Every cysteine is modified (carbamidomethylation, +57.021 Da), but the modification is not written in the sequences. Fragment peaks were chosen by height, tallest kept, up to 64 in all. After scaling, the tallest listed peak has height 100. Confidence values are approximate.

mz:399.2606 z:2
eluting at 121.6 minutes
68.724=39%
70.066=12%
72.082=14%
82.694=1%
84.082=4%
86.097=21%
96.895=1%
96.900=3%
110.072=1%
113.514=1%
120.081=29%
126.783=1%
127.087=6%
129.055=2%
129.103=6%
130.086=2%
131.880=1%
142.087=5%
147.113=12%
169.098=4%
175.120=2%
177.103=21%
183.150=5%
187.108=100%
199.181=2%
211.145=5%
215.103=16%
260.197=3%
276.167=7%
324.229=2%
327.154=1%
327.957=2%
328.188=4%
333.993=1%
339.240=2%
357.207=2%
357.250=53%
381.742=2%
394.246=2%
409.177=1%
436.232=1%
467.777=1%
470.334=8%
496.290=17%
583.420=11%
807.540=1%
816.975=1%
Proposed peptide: DVLLPLK
Estimated probability: 0.99
Error: +1.0 ppm | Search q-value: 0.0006 | Taxon: Mus musculus | Observed mass: 796.507 Da | Order not fixed by the main ion series: D1-V2
Fragment matches: imm P 70.066; imm V 72.082; imm K-NH3 84.082; imm L/I 86.097; y1-H2O 129.103; y1-NH3 130.086; y1 147.113; LP-CO internal 183.150; a2 187.108; LP internal 211.145; b2 215.103; y2 260.197; LLP internal 324.229; b3 328.188; y3-H2O 339.240; y3 357.250; y4 470.334; y5 583.420

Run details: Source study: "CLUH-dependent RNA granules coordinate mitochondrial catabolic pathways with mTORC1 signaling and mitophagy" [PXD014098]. Biological source: Mus musculus. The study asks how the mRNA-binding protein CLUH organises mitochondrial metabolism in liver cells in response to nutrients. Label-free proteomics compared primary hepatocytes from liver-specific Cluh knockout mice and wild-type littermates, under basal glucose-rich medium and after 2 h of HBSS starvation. Enzyme: trypsin. Precursors were fragmented using HCD; instrument: Q Exactive.